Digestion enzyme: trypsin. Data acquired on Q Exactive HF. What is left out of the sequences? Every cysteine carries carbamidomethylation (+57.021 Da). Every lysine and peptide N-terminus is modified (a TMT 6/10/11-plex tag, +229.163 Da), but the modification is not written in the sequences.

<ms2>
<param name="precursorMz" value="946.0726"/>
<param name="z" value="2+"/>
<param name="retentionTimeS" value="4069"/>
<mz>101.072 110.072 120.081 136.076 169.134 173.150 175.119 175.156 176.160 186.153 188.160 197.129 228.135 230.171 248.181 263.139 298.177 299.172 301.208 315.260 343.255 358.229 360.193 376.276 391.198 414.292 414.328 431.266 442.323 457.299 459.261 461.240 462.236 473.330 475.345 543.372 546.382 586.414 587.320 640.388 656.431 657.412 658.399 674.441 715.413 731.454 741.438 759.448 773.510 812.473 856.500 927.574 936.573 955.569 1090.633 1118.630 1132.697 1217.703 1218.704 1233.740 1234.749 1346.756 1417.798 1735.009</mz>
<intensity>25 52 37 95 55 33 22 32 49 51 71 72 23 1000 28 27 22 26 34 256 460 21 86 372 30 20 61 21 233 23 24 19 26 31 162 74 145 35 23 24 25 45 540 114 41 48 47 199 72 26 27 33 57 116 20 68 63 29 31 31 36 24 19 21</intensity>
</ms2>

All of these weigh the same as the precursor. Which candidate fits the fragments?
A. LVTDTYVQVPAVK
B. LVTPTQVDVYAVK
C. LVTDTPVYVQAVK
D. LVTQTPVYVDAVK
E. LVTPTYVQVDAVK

Which one? C, LVTDTPVYVQAVK. Looking at matched b and y ions, we get 10 for A, 6 for B, 17 for C, 6 for D and 6 for E.

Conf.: near certain, 99%
Matched peaks:
* 101.072 = imm(Q)
* 136.076 = imm(Y)
* 169.134 = int. PV-CO
* 197.129 = int. PV
* 228.135 = int. VQ
* 230.171 = whole tag
* 263.139 = int. VY
* 298.177 = int. TPV
* 299.172 = int. VQA
* 315.260 = a1
* 343.255 = b1
* 360.193 = int. PVY
* 376.276 = y1
* 391.198 = int. YVQ
* 414.328 = a2
* 442.323 = b2
* 459.261 = int. PVYV
* 461.240 = int. TPVY
* 462.236 = int. YVQA
* 475.345 = y2
* 543.372 = b3
* 546.382 = y3
* 587.320 = int. PVYVQ
* 640.388 = b4-H2O
* 656.431 = y4-H2O
* 657.412 = y4-NH3
* 658.399 = b4
* 674.441 = y4
* 731.454 = a5
* 741.438 = b5-H2O
* 759.448 = b5
* 773.510 = y5
* 856.500 = b6
* 927.574 = a7
* 936.573 = y6
* 955.569 = b7
* 1090.633 = a8
* 1118.630 = b8
* 1132.697 = y8
* 1217.703 = b9
* 1218.704 = b9 M+1
* 1233.740 = y9
* 1234.749 = y9 M+1